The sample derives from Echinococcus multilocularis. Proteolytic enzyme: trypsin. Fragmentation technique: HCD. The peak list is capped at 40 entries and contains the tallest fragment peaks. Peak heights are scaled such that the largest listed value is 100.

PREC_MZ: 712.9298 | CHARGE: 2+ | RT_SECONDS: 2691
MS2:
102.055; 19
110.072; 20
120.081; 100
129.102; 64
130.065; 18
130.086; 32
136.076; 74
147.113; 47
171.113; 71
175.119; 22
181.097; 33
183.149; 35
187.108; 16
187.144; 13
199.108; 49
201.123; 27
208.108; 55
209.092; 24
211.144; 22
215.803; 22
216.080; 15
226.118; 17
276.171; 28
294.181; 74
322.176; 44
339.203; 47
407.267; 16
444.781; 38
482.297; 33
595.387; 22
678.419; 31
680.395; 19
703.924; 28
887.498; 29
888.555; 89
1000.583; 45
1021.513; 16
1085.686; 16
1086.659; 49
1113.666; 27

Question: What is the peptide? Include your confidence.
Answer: QPIPTPISALIFK, probability 0.99

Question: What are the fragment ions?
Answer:
mz,ion
120.081,imm. F
129.102,y1-H2O+
130.086,y1-NH3+
147.113,y1+
171.113,int PT-CO
181.097,int PT-H2O
183.149,int PI-CO
199.108,int PT
201.123,int IS
208.108,b2-H2O+
209.092,b2-NH3+
211.144,int PI
226.118,b2+
276.171,y2-H2O+
294.181,y2+
322.176,b3-NH3+
339.203,b3+
407.267,y3+
444.781,y8++
482.297,int PISAL
678.419,y6+
703.924,prec-H2O++
887.498,b9-H2O+
888.555,y8+
1000.583,b10-H2O+
1086.659,y10+
1113.666,b11-H2O+

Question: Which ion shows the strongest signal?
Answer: The peak at m/z 120.081 comes from imm. F, that is, the immonium ion of phenylalanine.

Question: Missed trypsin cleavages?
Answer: It has none.